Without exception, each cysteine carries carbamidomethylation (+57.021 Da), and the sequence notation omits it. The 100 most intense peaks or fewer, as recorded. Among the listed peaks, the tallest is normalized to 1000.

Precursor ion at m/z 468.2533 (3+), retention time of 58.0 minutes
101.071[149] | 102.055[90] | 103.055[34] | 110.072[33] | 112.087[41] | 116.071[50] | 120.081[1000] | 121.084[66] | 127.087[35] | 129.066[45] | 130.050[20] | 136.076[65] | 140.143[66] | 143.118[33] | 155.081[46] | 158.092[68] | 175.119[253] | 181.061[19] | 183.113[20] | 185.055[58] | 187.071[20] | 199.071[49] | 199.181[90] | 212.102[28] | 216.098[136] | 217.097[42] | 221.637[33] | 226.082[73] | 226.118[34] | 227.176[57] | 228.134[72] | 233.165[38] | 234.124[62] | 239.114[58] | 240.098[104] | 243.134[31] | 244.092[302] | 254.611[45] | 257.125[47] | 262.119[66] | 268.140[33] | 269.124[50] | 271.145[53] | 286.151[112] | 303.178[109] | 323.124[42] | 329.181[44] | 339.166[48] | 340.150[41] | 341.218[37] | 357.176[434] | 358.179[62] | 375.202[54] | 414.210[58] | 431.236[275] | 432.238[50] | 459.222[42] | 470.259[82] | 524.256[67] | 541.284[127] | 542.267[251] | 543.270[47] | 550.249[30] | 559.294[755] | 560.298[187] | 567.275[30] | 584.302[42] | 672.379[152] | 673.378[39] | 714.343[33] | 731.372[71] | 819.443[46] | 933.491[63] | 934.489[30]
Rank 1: NELINFLQQQR (0.99)
Calculated monoisotopic mass: 1401.7365 Da; Bond coverage: 9 of 10; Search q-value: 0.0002; Taxon: Synechococcus elongatus; Precursor neutral mass: 1401.738 Da
Assignments: Q immonium = 101.071; E immonium = 102.055; R-NH3 immonium = 112.087; F immonium = 120.081; F immonium iso1 = 121.084; y1-NH3+ = 158.092; y1+ = 175.119; internal LI-CO = 199.181; a2+ = 216.098; b2-H2O+ = 226.082; internal LI = 227.176; internal IN = 228.134; internal NF-CO = 234.124; internal EL = 243.134; b2+ = 244.092; internal QQ = 257.125; internal NF = 262.119; y2-NH3+ = 286.151; y2+ = 303.178; a3+ = 329.181; b3-H2O+ = 339.166; b3-NH3+ = 340.150; internal LIN = 341.218; b3+ = 357.176; b3+ iso1 = 358.179; internal INF = 375.202; y3-NH3+ = 414.210; y3+ = 431.236; y3+ iso1 = 432.238; b4+ = 470.259; y4-H2O+ = 541.284; y4-NH3+ = 542.267; y4-NH3+ iso1 = 543.270; y4+ = 559.294; y4+ iso1 = 560.298; b5-NH3+ = 567.275; b5+ = 584.302; y5+ = 672.379; y5+ iso1 = 673.378; b6-NH3+ = 714.343; b6+ = 731.372; y6+ = 819.443; y7+ = 933.491; y7+ iso1 = 934.489

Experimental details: This sample is of Synechococcus elongatus PCC 7942 = FACHB-805 origin. Conditions of this sample: strain: PCC 7942; material: isolated thylakoid membranes; genotype: wild type; medium: BG11; treatment: growth light (40 µmol photons m-2 s-1); time: 14 days. Digestion: trypsin. These spectra were measured on Q Exactive.